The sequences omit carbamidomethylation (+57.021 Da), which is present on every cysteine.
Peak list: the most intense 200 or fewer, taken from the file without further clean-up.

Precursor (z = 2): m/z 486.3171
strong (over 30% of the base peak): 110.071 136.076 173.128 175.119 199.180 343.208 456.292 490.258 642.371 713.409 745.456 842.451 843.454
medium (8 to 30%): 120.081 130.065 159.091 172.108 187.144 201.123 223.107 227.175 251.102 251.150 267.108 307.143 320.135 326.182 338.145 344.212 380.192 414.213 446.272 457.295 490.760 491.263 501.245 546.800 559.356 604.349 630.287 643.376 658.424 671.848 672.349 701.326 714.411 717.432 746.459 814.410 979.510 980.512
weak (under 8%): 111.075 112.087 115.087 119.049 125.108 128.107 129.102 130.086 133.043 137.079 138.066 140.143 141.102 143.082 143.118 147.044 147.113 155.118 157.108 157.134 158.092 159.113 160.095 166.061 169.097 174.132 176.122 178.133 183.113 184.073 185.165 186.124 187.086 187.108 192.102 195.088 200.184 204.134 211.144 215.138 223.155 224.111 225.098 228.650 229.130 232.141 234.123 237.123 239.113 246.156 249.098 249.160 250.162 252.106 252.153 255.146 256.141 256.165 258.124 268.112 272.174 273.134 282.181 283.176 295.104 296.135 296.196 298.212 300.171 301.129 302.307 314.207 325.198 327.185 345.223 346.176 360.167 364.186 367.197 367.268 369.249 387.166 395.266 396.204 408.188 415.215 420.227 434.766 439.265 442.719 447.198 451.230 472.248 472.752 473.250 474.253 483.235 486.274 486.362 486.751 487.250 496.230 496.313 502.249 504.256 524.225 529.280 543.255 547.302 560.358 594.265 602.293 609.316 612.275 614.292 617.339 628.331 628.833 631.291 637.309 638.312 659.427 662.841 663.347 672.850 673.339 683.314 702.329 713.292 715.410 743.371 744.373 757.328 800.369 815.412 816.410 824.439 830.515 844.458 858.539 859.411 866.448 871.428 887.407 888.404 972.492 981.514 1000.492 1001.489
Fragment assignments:
| m/z | ion |
|---|---|
| 175.119 | y1 +R |
| 232.141 | y2 +G |
| 345.223 | y3 +I |
| 446.272 | y4 +T |
| 559.356 | y5 +I |
| 658.424 | y6 +V |
| 745.456 | y7 +S |
| 858.539 | y8 +L |
| 227.175 | b2 +LL |
| 314.207 | b3 +S |
| 157.108 | y1-H2O |
| 158.092 | y1-NH3 |
| 296.196 | b3-H2O |
| 395.266 | b4-H2O |
| 199.180 | a2 |
| 112.087 | imm(R-NH3) |
| 176.122 | y1 M+1 |
| 200.184 | a2 M+1 |
| 560.358 | y5 M+1 |
| 659.427 | y6 M+1 |
| 746.459 | y7 M+1 |
Peptide: LLSVITIGR
Match confidence: 99%
Explained intensity: 16%
Bond coverage: 8 of 8
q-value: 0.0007
Precursor neutral mass: 970.620 Da
Residues the ladder does not order: none
Probably mixed in: LSYLHEAWLPAR (3+), giving b2 201.123, y2 246.156, y3 343.208, b3 364.186, y4 456.292, y5 642.371, y6 713.409, b6 743.371, b7 814.410, y7 842.451, y8 979.510, b8 1000.492

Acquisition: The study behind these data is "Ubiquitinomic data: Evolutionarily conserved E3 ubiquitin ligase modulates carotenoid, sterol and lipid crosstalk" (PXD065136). Taxon: Phaffia rhodozyma. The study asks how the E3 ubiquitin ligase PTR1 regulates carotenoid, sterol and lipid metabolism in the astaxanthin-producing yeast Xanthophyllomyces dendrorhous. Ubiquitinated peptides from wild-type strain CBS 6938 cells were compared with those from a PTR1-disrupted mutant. Recorded for this sample: strain: CBS 6938; genotype: wild type; material: cells; time: 12 h culture; extract: K-ε-GG ubiquitin remnant peptide enrichment. The peptides come from proteins digested with trypsin. Spectra were recorded on Q Exactive HF-X using HCD fragmentation.